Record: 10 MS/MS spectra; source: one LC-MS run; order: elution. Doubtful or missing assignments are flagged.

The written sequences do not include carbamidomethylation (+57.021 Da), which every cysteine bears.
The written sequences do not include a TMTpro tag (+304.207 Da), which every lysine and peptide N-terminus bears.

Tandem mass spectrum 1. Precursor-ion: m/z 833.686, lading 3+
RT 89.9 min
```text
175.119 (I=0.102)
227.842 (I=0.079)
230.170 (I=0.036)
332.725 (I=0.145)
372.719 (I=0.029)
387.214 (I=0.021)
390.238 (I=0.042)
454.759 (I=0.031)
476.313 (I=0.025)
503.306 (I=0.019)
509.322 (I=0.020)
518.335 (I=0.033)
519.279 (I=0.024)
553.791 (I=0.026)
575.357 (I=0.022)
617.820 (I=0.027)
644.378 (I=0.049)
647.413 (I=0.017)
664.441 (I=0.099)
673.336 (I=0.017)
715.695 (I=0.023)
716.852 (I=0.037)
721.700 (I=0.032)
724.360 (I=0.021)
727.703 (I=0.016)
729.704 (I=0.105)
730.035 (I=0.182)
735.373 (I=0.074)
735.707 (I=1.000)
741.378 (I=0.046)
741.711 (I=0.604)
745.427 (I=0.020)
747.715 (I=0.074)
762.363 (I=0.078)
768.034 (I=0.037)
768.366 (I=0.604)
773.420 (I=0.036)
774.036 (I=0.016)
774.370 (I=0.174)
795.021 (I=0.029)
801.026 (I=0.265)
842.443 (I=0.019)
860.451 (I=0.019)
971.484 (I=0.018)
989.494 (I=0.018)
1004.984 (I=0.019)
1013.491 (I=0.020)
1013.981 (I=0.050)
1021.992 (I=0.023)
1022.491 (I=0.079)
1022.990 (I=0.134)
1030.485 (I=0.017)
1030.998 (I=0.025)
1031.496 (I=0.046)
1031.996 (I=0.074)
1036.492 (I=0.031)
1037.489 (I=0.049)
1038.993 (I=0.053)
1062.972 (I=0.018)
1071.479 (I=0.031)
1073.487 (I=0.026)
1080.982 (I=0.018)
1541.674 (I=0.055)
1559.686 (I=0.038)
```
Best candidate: GRGS(+79.97)ES(+79.97)EQS(+79.97)EEDGKR
Estimated confidence: 95%
Annotation:
- 801.026: precursor-H3PO4 3+
- 332.725: y3 2+
- 175.119: y1
- 664.441: y3
- 644.378: b4-H3PO4
- 390.238: y4 2+
- 773.420: b5-H3PO4
- 518.335: b2
- 454.759: y5 2+
- 617.820: y8-H3PO4 2+
- 553.791: y7-H3PO4 2+
- 519.279: y6 2+
- 575.357: b3
- 387.214: b5-H3PO4 2+
- 647.413: y3-NH3

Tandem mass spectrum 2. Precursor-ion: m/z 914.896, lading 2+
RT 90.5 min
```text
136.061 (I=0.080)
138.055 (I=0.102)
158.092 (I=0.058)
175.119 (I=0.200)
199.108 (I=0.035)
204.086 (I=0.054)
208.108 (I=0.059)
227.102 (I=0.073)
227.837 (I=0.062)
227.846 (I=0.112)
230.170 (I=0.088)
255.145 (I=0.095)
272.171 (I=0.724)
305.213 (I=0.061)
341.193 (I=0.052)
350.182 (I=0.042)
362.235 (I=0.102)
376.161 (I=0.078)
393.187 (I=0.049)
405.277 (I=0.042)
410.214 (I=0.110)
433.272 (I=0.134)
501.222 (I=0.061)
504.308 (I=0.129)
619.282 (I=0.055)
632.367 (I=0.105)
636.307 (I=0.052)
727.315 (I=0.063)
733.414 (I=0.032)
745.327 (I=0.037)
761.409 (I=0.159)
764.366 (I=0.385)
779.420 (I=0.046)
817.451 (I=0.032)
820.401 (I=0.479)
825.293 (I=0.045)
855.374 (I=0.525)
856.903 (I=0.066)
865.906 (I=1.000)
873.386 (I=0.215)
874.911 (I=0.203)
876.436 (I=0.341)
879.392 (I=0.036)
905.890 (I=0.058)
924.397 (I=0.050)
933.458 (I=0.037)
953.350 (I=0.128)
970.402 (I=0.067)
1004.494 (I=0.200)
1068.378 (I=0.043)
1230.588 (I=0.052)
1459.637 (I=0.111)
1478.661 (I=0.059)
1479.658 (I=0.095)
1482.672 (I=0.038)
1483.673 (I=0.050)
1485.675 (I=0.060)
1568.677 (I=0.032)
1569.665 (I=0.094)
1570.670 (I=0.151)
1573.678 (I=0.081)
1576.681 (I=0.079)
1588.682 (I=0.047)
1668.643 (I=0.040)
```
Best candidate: GAAQEN(+0.98)GAPECS(+79.97)PR
Estimated confidence: 90%
Annotation:
- 865.906: precursor-H3PO4 2+
- 272.171: y2
- 855.374: y8-H3PO4
- 876.436: b6
- 175.119: y1
- 1004.494: b8
- 761.409: b5
- 433.272: b2
- 504.308: b3
- 953.350: y8
- 1459.637: b12-H3PO4
- 632.367: b4
- 362.235: b1
- 255.145: y2-NH3
- 227.102: int PE
- 970.402: y9-H3PO4
- 727.315: y6-H3PO4
- 501.222: y4-H3PO4
- 305.213: intact tag
- 905.890: precursor-H2O 2+
- 158.092: y1-NH3
- 341.193: y3-H3PO4
- 1230.588: b10
- 825.293: y6
- 1068.378: y9
- 405.277: a2
- 933.458: b7
- 199.108: int PE-CO
- 733.414: a5

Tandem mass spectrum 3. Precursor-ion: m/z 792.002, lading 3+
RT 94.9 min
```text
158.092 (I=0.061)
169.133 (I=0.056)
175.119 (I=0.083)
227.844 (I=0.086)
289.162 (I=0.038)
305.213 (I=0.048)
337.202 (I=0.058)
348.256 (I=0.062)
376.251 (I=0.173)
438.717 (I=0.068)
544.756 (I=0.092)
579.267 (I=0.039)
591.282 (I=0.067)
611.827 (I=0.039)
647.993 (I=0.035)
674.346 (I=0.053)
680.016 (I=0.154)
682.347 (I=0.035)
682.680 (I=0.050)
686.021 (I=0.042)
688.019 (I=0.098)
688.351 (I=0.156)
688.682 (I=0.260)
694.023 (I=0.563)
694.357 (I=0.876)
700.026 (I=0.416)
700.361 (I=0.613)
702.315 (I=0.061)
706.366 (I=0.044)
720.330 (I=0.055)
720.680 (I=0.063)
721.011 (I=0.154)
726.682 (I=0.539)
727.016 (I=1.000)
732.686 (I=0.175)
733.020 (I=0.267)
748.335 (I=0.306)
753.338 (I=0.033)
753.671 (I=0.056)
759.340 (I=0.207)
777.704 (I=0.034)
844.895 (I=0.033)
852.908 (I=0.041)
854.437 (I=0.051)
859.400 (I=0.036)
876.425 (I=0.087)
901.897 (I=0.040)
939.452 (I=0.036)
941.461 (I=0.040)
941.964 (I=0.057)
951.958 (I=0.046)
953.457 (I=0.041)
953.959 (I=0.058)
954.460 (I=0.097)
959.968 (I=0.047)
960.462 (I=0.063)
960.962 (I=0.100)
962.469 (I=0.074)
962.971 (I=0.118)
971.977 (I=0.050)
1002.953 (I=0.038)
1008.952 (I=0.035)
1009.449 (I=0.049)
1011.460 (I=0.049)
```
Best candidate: APVS(+79.97)GS(+79.97)RS(+79.97)PDREASGSGGR
Estimated confidence: 80%
Annotation:
- 759.340: precursor-H3PO4 3+
- 376.251: b1
- 544.756: y11 2+
- 876.425: y9
- 175.119: y1
- 438.717: y9 2+
- 591.282: y7
- 348.256: a1
- 702.315: y8-H2O
- 158.092: y1-NH3
- 720.330: y8
- 305.213: intact tag
- 579.267: y12-H3PO4 2+
- 289.162: y3
- 859.400: y9-NH3

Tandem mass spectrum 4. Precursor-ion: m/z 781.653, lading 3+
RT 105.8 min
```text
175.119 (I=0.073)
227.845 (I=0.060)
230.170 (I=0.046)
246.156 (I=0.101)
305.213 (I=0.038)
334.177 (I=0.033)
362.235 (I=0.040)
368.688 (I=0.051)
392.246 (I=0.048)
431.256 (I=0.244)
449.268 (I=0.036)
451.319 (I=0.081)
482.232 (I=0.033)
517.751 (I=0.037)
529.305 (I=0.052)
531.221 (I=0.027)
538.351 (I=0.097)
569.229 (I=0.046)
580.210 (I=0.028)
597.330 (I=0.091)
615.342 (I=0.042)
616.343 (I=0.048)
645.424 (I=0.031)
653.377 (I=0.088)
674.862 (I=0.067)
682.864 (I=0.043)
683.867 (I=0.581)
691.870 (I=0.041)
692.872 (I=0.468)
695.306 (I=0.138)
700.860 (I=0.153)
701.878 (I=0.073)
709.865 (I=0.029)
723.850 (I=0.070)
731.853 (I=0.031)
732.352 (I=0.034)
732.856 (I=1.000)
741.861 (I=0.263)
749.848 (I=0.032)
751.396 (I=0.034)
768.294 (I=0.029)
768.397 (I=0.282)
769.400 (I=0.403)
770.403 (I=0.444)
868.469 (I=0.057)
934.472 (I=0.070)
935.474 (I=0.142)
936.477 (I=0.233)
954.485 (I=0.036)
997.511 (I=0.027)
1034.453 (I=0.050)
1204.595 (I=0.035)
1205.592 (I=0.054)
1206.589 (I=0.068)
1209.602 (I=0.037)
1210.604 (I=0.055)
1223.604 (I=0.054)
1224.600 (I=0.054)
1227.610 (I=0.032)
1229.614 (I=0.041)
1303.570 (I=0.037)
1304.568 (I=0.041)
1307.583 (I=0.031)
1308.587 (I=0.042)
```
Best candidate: SHSS(+79.97)S(+79.97)ASS(+79.97)AESQDSK
Estimated confidence: 20%
Not ruled out: SHSS(+79.97)S(+79.97)AS(+79.97)SAESQDSK - 20%; SHSSS(+79.97)AS(+79.97)S(+79.97)AESQDSK - 15%; SHSS(+79.97)SAS(+79.97)S(+79.97)AESQDSK - 15%
Positional isomers that this scan does not fully resolve.
Annotation for the leading candidate:
- 538.351: y2
- 653.377: y3
- 451.319: y1
- 868.469: y5
- 1224.600: y9-H3PO4
- 529.305: b2
- 616.343: b3
- 392.246: b1
- 1304.568: y9-H2O
- 305.213: intact tag
- 997.511: y6

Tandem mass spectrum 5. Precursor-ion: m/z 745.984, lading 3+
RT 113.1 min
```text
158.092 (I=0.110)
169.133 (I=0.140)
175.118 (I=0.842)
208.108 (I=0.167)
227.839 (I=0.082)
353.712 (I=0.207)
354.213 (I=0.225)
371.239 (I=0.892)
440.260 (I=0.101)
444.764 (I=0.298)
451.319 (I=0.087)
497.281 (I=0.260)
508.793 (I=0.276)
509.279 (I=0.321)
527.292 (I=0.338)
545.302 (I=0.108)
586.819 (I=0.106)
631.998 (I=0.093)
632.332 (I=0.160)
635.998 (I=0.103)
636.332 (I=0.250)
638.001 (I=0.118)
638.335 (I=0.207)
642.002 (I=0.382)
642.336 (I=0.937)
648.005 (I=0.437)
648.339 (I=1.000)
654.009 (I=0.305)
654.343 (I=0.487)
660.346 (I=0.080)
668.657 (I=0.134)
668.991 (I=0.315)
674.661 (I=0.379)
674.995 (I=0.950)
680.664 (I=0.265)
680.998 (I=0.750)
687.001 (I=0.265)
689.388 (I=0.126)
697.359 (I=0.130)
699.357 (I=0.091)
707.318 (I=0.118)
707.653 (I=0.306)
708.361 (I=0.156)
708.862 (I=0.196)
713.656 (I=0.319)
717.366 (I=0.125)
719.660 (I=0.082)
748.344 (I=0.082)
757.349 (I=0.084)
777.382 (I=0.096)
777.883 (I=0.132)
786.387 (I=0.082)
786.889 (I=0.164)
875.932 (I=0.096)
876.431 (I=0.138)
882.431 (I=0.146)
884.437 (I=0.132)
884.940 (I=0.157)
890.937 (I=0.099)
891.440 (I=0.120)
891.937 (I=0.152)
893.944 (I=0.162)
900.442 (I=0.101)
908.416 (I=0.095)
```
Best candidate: SSARLS(+79.97)QSS(+79.97)QDSS(+79.97)PVR
Estimated confidence: 45%
Not ruled out: SSARLS(+79.97)QS(+79.97)SQDSS(+79.97)PVR - 25%
Positional isomers that this scan does not fully resolve.
Annotation for the leading candidate:
- 371.239: y3
- 175.118: y1
- 527.292: y5-H3PO4
- 444.764: b6-H3PO4 2+
- 508.793: b7-H3PO4 2+
- 354.213: y3-NH3
- 353.712: b4 2+
- 689.388: b4-NH3
- 158.092: y1-NH3
- 440.260: y4-H3PO4
- 757.349: b11-H3PO4 2+

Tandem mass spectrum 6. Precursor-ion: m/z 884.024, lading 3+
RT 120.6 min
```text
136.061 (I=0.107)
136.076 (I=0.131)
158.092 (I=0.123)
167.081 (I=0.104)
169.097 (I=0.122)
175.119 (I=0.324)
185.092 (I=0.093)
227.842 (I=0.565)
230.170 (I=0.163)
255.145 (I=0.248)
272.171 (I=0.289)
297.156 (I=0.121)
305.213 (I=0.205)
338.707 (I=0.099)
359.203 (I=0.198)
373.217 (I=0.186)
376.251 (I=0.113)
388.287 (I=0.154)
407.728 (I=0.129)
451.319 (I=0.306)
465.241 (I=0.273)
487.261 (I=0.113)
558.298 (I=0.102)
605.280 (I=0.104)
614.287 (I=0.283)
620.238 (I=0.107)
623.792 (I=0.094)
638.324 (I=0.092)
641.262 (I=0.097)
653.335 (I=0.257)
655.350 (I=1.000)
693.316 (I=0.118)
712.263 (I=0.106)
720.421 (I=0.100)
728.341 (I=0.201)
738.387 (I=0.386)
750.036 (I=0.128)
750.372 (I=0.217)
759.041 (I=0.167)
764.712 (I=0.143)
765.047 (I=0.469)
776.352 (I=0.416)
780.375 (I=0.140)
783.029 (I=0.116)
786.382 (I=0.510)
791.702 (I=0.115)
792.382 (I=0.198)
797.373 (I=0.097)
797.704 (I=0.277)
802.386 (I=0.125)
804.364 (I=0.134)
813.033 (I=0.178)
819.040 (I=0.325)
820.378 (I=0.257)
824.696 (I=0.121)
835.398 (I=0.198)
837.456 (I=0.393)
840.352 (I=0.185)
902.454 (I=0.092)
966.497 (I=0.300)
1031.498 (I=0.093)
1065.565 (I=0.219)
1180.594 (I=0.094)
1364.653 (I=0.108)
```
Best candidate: RNTS(+79.97)S(+79.97)DNS(+79.97)DVEVM(+15.99)PAQSPR
Estimated confidence: 95%
Annotation:
- 655.350: y6
- 837.456: y8-CH4SO
- 738.387: y7-CH4SO
- 175.119: y1
- 966.497: y9-CH4SO
- 272.171: y2
- 614.287: y11-NH3 2+
- 255.145: y2-NH3
- 1065.565: y10-CH4SO
- 305.213: intact tag
- 359.203: y3
- 373.217: b4-H3PO4 2+
- 802.386: y7
- 158.092: y1-NH3
- 297.156: int PAQ
- 487.261: y4
- 620.238: b7 2+
- 712.263: b9-H3PO4 2+
- 558.298: y5
- 338.707: b3 2+
- 1180.594: y11-CH4SO
- 638.324: y6-NH3

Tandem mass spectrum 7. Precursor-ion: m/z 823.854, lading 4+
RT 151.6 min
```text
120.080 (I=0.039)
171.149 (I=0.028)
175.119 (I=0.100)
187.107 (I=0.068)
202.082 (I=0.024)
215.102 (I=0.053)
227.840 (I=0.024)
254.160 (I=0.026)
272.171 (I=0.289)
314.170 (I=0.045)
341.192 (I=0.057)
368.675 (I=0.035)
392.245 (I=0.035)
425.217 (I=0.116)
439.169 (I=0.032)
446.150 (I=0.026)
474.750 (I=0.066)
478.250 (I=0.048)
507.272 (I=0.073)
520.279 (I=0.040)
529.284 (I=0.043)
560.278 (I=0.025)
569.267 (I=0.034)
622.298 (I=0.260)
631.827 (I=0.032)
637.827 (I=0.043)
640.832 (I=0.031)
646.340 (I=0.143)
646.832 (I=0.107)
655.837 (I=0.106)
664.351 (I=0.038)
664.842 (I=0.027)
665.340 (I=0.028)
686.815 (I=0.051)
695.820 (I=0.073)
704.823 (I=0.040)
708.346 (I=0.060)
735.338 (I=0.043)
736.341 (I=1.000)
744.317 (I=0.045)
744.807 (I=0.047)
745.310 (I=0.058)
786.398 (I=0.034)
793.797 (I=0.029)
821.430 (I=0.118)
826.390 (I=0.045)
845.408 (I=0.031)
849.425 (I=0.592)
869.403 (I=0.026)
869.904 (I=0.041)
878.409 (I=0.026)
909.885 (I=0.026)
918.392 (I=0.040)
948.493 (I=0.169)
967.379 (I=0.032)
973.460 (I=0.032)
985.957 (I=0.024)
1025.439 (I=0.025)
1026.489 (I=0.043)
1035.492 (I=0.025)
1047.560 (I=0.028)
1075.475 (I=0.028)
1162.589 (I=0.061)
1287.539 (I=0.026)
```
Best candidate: SDDNLVVDVSNEDPSS(+79.97)PRAS(+79.97)PAHS(+79.97)PR
Estimated confidence: 75%
Not ruled out: SDDNLVVDVSNEDPS(+79.97)S(+79.97)PRASPAHS(+79.97)PR - 10%; SDDNLVVDVSNEDPS(+79.97)SPRAS(+79.97)PAHS(+79.97)PR - 10%
Positional isomers that this scan does not fully resolve.
Annotation for the leading candidate:
- 736.341: b4
- 849.425: b5
- 272.171: y2
- 622.298: b3
- 948.493: b6
- 646.340: y6-H3PO4
- 821.430: a5
- 175.119: y1
- 507.272: b2
- 187.107: int VS
- 1162.589: b8
- 708.346: a4
- 745.310: y13-H3PO4 2+ 13C
- 341.192: y3-H3PO4
- 215.102: int VD
- 478.250: y4-H3PO4
- 744.807: y13-H3PO4 2+
- 744.317: y6
- 314.170: int VVD
- 392.245: b1
- 569.267: y10-H3PO4 2+
- 439.169: y3
- 967.379: y17-H3PO4 2+
- 793.797: y13 2+
- 1047.560: b7
- 254.160: y2-H2O
- 446.150: int SNED
- 202.082: int SN

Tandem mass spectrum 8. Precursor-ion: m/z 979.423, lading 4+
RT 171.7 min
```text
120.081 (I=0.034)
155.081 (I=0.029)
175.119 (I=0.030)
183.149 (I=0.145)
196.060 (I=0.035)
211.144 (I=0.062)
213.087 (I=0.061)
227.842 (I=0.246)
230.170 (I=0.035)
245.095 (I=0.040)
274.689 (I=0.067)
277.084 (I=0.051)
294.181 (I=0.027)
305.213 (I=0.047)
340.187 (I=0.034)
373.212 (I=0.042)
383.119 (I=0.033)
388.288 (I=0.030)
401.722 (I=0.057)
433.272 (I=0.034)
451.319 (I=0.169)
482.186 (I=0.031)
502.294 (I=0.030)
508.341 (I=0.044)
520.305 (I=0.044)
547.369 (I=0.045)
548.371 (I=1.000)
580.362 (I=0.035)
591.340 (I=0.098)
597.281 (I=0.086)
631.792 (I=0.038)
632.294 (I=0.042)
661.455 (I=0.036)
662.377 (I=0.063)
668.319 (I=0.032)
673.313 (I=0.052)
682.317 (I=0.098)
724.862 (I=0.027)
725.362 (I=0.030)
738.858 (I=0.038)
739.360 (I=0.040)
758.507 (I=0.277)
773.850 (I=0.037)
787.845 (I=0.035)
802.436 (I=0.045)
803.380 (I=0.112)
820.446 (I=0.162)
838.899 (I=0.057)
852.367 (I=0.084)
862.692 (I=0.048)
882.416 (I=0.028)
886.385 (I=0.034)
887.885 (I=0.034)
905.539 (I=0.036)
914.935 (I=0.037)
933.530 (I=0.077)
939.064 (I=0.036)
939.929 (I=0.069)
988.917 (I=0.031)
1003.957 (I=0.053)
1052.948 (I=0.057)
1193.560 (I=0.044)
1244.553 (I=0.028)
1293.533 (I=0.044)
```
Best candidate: TREEEEDS(+79.97)TIEASDQVS(+79.97)DDT(+79.97)VEM(+15.99)PLPK
Estimated confidence: 90%
Not ruled out: TREEEEDST(+79.97)IEASDQVS(+79.97)DDT(+79.97)VEM(+15.99)PLPK - 5%
Positional isomers that this scan does not fully resolve.
Annotation for the leading candidate:
- 548.371: y2
- 758.507: y4
- 451.319: y1
- 820.446: b4
- 183.149: int PL-CO
- 803.380: b11-H3PO4 2+
- 682.317: b9-H3PO4 2+
- 597.281: b7 2+
- 852.367: b11 2+
- 939.929: b14-H3PO4 2+
- 274.689: y2 2+
- 211.144: int PL
- 401.722: b4-H2O 2+
- 1052.948: b15 2+
- 838.899: b12-H3PO4 2+
- 1003.957: b15-H3PO4 2+
- 277.084: int EM(+15.99)
- 305.213: intact tag
- 802.436: b4-H2O
- 1193.560: b7
- 632.294: b8-H3PO4 2+ 13C
- 245.095: int M(+15.99)P
- 739.360: b10-H3PO4 2+ 13C
- 631.792: b8-H3PO4 2+
- 738.858: b10-H3PO4 2+
- 661.455: y3
- 905.539: y5
- 787.845: b10 2+
- 887.885: b12 2+
- 988.917: b14 2+
- 882.416: b13-H3PO4 2+

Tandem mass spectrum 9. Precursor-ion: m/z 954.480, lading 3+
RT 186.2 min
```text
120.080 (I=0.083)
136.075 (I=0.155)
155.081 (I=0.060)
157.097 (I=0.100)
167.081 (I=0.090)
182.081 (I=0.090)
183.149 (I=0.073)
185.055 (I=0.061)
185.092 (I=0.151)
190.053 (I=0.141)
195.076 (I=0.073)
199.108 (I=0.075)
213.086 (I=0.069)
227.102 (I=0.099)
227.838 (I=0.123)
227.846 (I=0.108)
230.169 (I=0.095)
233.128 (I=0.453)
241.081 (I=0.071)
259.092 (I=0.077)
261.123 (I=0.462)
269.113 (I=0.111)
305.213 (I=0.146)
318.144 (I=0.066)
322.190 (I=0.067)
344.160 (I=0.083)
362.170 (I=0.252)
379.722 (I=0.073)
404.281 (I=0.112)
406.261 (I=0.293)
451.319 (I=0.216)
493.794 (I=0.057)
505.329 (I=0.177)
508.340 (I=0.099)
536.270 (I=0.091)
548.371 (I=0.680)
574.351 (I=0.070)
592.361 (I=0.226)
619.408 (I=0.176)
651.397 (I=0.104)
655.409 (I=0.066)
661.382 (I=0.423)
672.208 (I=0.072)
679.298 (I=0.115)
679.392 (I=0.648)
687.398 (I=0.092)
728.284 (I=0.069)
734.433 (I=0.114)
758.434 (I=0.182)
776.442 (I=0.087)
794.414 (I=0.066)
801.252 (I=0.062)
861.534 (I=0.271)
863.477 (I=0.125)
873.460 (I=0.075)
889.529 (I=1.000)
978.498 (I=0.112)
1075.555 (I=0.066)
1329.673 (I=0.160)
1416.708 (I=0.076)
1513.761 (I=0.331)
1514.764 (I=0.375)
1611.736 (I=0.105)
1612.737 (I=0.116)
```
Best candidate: TVSSPIPYTPSPSSSRPIS(+79.97)PGLSY
Estimated confidence: 55%
Not ruled out: TVSSPIPYTPSPSSS(+79.97)RPISPGLSY - 15%; TVSSPIPYTPSPSS(+79.97)SRPISPGLSY - 10%; TVSSPIPYTPSPS(+79.97)SSRPISPGLSY - 10%
Positional isomers that this scan does not fully resolve.
Annotation for the leading candidate:
- 889.529: b6
- 679.392: b4
- 661.382: b4-H2O
- 1514.764: y15-H3PO4 13C
- 1513.761: y15-H3PO4
- 406.261: b1
- 861.534: a6
- 362.170: int PYT
- 592.361: b3
- 758.434: b5-H2O
- 505.329: b2
- 1329.673: y13-H3PO4
- 136.075: immonium Y
- 305.213: intact tag
- 1612.737: y15 13C
- 269.113: y2
- 1611.736: y15
- 651.397: a4
- 536.270: y5
- 182.081: y1
- 776.442: b5
- 344.160: int PYT-H2O
- 1416.708: y14-H3PO4
- 574.351: b3-H2O

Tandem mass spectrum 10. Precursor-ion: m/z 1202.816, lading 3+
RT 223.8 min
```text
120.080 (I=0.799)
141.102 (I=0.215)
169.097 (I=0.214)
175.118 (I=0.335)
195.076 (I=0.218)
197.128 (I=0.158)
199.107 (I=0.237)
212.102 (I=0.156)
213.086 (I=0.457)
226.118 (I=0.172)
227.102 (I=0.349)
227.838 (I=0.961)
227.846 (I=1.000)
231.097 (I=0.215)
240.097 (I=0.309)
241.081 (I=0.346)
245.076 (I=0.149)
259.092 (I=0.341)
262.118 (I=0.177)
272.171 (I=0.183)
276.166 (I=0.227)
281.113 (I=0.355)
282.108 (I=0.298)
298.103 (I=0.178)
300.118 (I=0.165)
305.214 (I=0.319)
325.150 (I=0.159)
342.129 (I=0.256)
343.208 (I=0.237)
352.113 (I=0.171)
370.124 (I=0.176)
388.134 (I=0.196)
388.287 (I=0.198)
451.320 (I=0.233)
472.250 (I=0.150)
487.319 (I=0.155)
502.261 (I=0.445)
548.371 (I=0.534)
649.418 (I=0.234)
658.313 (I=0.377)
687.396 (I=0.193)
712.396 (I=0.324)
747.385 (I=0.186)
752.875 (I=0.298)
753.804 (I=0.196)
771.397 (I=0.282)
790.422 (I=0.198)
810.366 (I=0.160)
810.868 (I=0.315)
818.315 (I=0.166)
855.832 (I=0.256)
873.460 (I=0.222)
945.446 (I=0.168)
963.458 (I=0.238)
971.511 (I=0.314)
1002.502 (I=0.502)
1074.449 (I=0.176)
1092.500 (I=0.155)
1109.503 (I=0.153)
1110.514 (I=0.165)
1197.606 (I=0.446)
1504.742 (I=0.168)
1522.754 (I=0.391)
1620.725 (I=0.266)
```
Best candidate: M(+15.99)ES(+79.97)DEDSDS(+79.97)PDSIVPASS(+79.97)PESILGEEAPR
Estimated confidence: 30%
Not ruled out: M(+15.99)ES(+79.97)DEDS(+79.97)DSPDSIVPASS(+79.97)PESILGEEAPR - 10%; M(+15.99)ESDEDS(+79.97)DS(+79.97)PDSIVPASS(+79.97)PESILGEEAPR - 10%; M(+15.99)ES(+79.97)DEDSDS(+79.97)PDSIVPAS(+79.97)SPESILGEEAPR - 5%
Positional isomers that this scan does not fully resolve.
Annotation for the leading candidate:
- 1197.606: y11
- 658.313: y6
- 175.118: y1
- 305.214: intact tag
- 971.511: y9
- 771.397: y7
- 343.208: y3
- 272.171: y2
- 810.366: y15 2+
- 472.250: y4

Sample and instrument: Sample source (organism): Homo sapiens. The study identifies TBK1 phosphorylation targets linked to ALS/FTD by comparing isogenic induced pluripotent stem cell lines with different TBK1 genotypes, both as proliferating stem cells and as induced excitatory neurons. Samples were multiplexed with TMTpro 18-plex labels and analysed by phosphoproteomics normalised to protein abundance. Experimental condition: method: TMTpro 18-plex, Orbitrap HCD MS2. Enzymatic digestion was performed using trypsin. Fragmented by HCD.